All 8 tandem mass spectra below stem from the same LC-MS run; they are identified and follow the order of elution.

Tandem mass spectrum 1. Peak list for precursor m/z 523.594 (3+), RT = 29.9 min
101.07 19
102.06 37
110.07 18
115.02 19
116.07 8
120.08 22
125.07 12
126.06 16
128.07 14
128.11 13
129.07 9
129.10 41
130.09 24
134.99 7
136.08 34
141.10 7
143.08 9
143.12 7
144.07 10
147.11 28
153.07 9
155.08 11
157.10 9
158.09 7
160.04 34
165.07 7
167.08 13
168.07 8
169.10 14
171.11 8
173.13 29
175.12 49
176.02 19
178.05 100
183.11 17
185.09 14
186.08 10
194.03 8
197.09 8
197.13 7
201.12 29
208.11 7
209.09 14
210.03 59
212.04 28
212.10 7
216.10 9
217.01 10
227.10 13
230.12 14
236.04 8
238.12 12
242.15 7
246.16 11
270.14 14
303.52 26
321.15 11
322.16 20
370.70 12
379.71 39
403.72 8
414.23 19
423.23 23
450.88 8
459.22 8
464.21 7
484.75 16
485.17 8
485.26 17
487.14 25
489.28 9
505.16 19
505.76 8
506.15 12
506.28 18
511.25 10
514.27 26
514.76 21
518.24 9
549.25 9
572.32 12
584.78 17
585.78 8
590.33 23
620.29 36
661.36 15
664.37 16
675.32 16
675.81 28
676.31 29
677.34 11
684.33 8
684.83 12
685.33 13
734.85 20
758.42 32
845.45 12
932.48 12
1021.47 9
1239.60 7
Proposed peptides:
* VTQAFAQEKENM[+15.9949]R with an M+1 precursor (99%)
Peak labels: y1 = 175.12, y2 = 322.16, y8 = 1021.47, y8++ = 511.25, y9++ = 584.78, y10 = 1239.60, y10++ = 620.29, y11++ = 684.33, y12++ = 734.85, b2 = 201.12, y1-NH3 = 158.09, y2-NH3++ = 153.07, y5-H2O = 675.32, y5-NH3 = 676.31, y11-NH3++ = 675.81, b2-H2O = 183.11, a2 = 173.13, Imm-Q = 101.07, Imm-E = 102.06, Imm-F = 120.08, y11++ M+1 = 684.83, y11++ M+2 = 685.33

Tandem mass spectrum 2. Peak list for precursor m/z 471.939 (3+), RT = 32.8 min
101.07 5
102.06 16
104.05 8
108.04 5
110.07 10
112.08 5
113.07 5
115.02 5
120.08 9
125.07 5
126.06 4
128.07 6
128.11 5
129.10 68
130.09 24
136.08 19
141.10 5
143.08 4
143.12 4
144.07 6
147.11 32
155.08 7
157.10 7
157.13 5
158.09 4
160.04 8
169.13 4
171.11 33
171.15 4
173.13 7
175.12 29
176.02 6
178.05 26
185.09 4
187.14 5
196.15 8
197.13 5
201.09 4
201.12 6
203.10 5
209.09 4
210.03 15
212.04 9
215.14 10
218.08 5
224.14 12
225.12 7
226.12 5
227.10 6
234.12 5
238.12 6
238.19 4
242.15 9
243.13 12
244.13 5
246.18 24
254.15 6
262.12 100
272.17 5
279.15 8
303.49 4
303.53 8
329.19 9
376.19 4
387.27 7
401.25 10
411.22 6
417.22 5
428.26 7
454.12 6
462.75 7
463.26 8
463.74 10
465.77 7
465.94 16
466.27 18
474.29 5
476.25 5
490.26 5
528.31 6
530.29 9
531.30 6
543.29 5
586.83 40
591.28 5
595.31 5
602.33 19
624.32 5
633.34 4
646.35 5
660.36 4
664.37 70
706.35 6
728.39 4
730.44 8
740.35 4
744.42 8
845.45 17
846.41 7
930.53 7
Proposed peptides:
* [+42.0106]-AKLEEAGAKVEVK (85%)
Peak labels: y1 = 147.11, y2 = 246.18, y4 = 474.29, y7 = 730.44, y8++ = 401.25, y9 = 930.53, y9++ = 465.77, y10++ = 530.29, y11++ = 586.83, b2 = 242.15, y1-H2O = 129.10, y1-NH3 = 130.09, b2-H2O = 224.14, b2-NH3 = 225.12, b4-H2O = 466.27, b5-H2O = 595.31, prec-H2O+++ = 465.94, Imm-E = 102.06

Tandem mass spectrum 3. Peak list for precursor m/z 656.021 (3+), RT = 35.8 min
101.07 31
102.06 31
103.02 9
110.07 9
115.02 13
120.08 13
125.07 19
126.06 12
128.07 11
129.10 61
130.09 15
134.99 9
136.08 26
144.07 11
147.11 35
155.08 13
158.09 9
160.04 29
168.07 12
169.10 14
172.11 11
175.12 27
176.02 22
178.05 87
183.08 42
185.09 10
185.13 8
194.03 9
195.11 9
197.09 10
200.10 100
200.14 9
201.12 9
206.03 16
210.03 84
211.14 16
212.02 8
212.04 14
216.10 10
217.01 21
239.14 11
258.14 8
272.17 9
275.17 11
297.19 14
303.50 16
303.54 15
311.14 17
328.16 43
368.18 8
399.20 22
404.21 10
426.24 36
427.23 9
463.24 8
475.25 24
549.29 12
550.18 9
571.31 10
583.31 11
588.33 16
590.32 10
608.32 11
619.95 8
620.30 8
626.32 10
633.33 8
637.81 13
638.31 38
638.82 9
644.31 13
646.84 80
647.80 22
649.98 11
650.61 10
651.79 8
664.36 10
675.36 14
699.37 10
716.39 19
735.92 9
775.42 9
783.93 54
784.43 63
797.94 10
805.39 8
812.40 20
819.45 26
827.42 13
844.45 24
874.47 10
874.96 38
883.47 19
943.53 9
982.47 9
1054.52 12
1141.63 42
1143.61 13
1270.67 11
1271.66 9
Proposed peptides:
* AQQAPAKEPTVQQIAEQK with an M+1 precursor (99%)
Peak labels: y1 = 147.11, y2 = 275.17, y3 = 404.21, y4 = 475.25, y5 = 588.33, y6 = 716.39, y7 = 844.45, y8 = 943.53, y10 = 1141.63, y10++ = 571.31, y11 = 1270.67, y14++ = 783.93, y15++ = 819.45, y16++ = 883.47, b2 = 200.10, b3 = 328.16, b4 = 399.20, y1-H2O = 129.10, y1-NH3 = 130.09, y2-NH3 = 258.14, y6-NH3 = 699.37, y7-NH3 = 827.42, y14-NH3++ = 775.42, y16-H2O++ = 874.47, y16-NH3++ = 874.96, b2-NH3 = 183.08, b3-NH3 = 311.14, b6-H2O = 549.29, a2 = 172.11, int PAK = 297.19, int PAKE = 426.24, Imm-Q = 101.07, Imm-E = 102.06, y14++ M+1 = 784.43

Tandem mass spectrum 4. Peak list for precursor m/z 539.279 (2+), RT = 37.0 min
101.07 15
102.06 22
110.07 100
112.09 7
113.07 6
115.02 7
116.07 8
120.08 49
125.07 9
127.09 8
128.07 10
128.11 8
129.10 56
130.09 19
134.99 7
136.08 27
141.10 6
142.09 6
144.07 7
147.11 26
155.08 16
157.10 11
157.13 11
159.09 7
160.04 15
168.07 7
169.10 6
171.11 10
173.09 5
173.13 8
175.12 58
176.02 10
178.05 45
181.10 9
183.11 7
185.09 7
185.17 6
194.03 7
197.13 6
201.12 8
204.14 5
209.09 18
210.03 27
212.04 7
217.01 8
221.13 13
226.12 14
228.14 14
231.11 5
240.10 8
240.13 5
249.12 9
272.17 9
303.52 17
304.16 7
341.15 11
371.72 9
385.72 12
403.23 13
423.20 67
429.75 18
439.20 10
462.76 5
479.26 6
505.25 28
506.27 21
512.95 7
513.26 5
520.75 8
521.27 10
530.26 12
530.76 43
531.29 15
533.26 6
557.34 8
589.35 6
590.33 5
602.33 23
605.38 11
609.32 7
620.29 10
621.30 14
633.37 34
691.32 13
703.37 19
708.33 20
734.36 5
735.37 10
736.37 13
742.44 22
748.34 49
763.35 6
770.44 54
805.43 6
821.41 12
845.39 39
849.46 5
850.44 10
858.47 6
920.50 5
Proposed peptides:
* EPFTAQVER with an M+1 precursor (95%)
Peak labels: y1 = 175.12, y2 = 304.16, y3 = 403.23, y4 = 531.29, y5 = 602.33, y6 = 703.37, y7 = 850.44, b2-H2O = 209.09, a1 = 102.06, prec-NH3++ = 530.26, Imm-Q = 101.07, Imm-R-NH3 = 112.09, Imm-F = 120.08

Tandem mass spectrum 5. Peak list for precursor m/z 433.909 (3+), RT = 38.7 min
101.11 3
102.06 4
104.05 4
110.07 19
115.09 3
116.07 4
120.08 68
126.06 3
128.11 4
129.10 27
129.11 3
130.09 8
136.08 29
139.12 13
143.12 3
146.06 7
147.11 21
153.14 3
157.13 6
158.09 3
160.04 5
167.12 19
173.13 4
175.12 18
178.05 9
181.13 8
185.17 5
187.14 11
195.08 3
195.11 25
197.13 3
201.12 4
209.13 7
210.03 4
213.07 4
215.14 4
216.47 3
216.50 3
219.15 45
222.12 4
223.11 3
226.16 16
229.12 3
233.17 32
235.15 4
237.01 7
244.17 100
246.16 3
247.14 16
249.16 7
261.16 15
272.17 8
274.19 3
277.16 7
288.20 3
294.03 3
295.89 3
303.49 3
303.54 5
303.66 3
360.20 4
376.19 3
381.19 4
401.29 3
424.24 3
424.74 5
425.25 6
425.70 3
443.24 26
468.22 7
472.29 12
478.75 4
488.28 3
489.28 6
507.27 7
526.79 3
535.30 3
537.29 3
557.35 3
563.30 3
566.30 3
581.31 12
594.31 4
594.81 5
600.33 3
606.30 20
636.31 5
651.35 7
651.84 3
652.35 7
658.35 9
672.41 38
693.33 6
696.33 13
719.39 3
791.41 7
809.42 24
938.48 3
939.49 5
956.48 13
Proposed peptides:
* VFLDLSHKDPK with an M+1 precursor (95%)
Peak labels: y1 = 147.11, y2 = 244.17, y8 = 939.49, y9++ = 526.79, y10++ = 600.33, b2 = 247.14, y1-H2O = 129.10, y1-NH3 = 130.09, y2-H2O = 226.16, y4-H2O++ = 235.15, a2 = 219.15, int FLD = 376.19, int HKD = 381.19, int SHKD = 468.22, Imm-K = 101.11, Imm-H = 110.07, Imm-F = 120.08

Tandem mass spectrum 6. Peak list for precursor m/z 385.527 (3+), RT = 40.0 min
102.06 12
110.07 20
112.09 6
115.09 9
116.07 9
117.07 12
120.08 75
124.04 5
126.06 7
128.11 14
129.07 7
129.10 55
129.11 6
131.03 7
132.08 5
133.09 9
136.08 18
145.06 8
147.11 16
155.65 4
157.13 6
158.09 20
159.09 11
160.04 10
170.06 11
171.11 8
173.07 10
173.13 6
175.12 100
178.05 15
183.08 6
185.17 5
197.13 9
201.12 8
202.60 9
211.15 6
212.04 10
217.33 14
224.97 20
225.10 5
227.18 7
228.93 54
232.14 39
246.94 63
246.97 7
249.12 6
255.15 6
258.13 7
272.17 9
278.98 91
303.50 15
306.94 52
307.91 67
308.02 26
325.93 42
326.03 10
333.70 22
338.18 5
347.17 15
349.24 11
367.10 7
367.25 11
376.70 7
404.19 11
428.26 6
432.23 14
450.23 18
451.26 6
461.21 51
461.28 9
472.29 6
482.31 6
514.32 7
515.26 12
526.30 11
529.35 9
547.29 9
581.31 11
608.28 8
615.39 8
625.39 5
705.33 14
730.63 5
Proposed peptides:
* SSKFPFGGN[+0.9840]GR (99%)
Peak labels: y1 = 175.12, y2 = 232.14, y3 = 347.17, y4 = 404.19, y4++ = 202.60, y5 = 461.21, y6 = 608.28, y7 = 705.33, b4 = 450.23, b5 = 547.29, y1-NH3 = 158.09, b4-H2O = 432.23, Imm-R-NH3 = 112.09, Imm-F = 120.08, Imm-R = 129.11

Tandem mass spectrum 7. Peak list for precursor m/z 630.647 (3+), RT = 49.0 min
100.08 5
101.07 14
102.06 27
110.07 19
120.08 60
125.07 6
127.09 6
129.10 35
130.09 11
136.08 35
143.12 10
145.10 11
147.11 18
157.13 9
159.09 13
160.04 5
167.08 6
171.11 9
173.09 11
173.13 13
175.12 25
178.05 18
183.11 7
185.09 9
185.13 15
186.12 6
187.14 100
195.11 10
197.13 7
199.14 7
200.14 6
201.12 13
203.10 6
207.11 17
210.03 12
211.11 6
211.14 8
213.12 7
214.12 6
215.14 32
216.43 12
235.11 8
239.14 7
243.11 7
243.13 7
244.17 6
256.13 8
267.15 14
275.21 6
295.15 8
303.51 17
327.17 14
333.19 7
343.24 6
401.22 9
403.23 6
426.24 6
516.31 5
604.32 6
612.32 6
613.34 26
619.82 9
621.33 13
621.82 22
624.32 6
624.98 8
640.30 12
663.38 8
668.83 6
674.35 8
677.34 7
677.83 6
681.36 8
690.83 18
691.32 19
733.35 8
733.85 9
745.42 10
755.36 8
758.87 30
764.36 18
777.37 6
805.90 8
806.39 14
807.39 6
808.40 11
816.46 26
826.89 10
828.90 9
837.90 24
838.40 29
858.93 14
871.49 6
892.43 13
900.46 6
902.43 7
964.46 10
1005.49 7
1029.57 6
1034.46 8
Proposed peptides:
* TLFFTSDLGM[+15.9949]NQQDKK with an M+1 precursor (90%)
Peak labels: y1 = 147.11, y2 = 275.21, y8 = 964.46, y11++ = 640.30, y12++ = 690.83, y13++ = 764.36, y14++ = 837.90, b2 = 215.14, y1-H2O = 129.10, y1-NH3 = 130.09, y13-H2O++ = 755.36, y14-CH4SO++ = 805.90, y14-H2O++ = 828.90, b2-H2O = 197.13, a2 = 187.14, Imm-Q = 101.07, Imm-F = 120.08, y12++ M+1 = 691.32, y14-CH4SO++ M+1 = 806.39, y14++ M+1 = 838.40

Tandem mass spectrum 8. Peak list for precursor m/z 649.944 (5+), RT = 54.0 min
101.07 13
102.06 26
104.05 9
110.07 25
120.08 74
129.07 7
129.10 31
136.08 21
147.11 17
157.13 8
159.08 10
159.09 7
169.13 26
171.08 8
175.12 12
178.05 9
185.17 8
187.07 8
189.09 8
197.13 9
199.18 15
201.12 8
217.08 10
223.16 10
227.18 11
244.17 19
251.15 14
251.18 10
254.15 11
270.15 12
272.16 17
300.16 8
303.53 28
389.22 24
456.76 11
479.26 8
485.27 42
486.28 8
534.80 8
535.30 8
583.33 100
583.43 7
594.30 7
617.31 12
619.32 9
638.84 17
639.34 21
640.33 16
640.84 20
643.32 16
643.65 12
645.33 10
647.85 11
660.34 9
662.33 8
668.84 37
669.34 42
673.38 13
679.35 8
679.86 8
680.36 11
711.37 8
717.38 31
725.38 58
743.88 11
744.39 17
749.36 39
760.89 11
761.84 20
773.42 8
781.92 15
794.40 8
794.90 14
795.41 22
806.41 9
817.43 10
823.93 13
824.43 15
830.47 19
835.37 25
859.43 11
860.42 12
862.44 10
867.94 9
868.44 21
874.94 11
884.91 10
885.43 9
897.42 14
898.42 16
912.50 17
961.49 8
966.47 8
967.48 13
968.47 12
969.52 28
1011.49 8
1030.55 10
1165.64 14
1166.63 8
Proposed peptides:
* HILDHKNTYDVILADTTEPVGPAAHLFTR with an M+1 precursor (99%)
Peak labels: y1 = 175.12, y5 = 673.38, y8 = 912.50, y8++ = 456.76, y9 = 969.52, y9++ = 485.27, y10++ = 534.80, y11 = 1165.64, y11++ = 583.33, y11+++ = 389.22, y12++ = 647.85, y15++ = 806.41, b2 = 251.15, b4 = 479.26, b11++ = 668.84, b12++ = 725.38, b13++ = 781.92, b14++ = 817.43, b15++ = 874.94, y12-H2O++ = 638.84, y12-NH3++ = 639.34, b17-NH3++ = 967.48, a2 = 223.16, int PVG = 254.15, Imm-E = 102.06, Imm-H = 110.07, Imm-F = 120.08, Imm-Y = 136.08, y10++ M+1 = 535.30, b11++ M+1 = 669.34

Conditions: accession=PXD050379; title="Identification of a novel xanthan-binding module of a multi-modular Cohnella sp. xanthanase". The sample is from Cohnella sp. Sample details: strain: 56 VKM B-36720; genome: JAZDQE000000000; material: culture supernatant (secretome); extract: in-gel tryptic digest. Proteolytic enzyme: trypsin. MS/MS on Q Exactive HF, fragmentation by HCD.